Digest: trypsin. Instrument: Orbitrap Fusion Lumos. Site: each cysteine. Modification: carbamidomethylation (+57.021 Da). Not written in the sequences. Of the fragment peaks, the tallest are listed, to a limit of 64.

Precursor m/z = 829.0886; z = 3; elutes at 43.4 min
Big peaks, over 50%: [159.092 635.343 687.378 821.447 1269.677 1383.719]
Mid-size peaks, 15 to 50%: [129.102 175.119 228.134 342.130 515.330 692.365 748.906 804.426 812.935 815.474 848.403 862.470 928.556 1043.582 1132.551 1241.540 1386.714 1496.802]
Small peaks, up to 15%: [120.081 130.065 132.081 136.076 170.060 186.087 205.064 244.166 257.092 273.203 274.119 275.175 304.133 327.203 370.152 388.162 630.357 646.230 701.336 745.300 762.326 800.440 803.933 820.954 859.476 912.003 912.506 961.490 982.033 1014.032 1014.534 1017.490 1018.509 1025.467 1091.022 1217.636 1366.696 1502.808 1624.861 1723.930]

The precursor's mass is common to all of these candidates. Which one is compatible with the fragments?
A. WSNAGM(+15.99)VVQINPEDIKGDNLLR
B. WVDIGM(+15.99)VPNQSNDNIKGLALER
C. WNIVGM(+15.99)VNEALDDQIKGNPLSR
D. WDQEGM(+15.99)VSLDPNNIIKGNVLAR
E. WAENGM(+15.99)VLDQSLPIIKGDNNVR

WSNAGM(+15.99)VVQINPEDIKGDNLLR, listed as A. Matched b and y ions by option: 22 for A, 1 for B, 1 for C, 1 for D and 1 for E.

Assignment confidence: high
Annotation:
* 159.09 = imm W
* 175.12 = y(1)+
* 186.09 = NA internal
* 205.06 = GM(+15.99) internal
* 228.13 = VQ internal
* 274.12 = b(2)+
* 304.13 = GM(+15.99)V internal
* 327.20 = VVQ internal
* 342.13 = PED internal
* 370.15 = b(3)-H2O+
* 388.16 = b(3)+
* 515.33 = y(4)+
* 630.36 = y(5)+
* 635.34 = y(11)++
* 646.23 = b(6)-NH3+
* 687.38 = y(6)+
* 692.37 = y(12)++
* 745.30 = b(7)-NH3+
* 748.91 = y(13)++
* 762.33 = b(7)+
* 803.93 = y(14)-H2O++
* 804.43 = y(14)-NH3++
* 812.94 = y(14)++
* 815.47 = y(7)+
* 862.47 = y(15)++
* 912.00 = y(16)++
* 912.51 = y(16)++ 13C
* 928.56 = y(8)+
* 982.03 = y(18)-CH4SO++
* 1014.03 = y(18)++
* 1014.53 = y(18)++ 13C
* 1043.58 = y(9)+
* 1091.02 = b(20)-NH3++
* 1269.68 = y(11)+
* 1366.70 = y(12)-NH3+
* 1383.72 = y(12)+
* 1496.80 = y(13)+
* 1624.86 = y(14)+
* 1723.93 = y(15)+